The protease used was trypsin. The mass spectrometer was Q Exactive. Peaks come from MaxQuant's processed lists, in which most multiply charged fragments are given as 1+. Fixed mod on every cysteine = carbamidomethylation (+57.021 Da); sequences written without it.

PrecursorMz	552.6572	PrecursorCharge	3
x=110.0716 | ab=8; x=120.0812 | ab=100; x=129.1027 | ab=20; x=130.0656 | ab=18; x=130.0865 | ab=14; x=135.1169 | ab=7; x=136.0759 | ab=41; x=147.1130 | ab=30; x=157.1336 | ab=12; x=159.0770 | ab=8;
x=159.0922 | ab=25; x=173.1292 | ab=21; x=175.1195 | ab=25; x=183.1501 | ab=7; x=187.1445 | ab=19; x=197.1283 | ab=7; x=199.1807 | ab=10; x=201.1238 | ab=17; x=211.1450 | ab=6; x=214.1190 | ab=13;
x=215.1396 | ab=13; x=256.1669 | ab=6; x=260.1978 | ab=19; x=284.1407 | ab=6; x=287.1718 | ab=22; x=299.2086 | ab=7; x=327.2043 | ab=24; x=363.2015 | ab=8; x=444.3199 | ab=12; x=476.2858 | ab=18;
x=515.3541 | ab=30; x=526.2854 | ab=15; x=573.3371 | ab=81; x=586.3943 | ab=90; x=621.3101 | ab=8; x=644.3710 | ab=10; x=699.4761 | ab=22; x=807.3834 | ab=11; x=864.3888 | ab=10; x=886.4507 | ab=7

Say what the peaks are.
129.10 → y1-H2O
130.09 → y1-NH3
147.11 → y1
187.14 → y3++
197.13 → b2-H2O
214.12 → internal-AAA
215.14 → b2
256.17 → internal-ALA
260.20 → y2
327.20 → internal-ALAA
444.32 → y4
515.35 → y5
526.29 → b5-H2O
586.39 → y6
699.48 → y7
886.45 → b9

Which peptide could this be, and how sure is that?
LTVETLGGDALAAALLK
Assignment confidence: secure, 99%

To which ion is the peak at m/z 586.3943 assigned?
Peak m/z 586.3943 -> y6: the last 6 residues (AAALLK), charge 1+.

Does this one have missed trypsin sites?
No missed cleavages.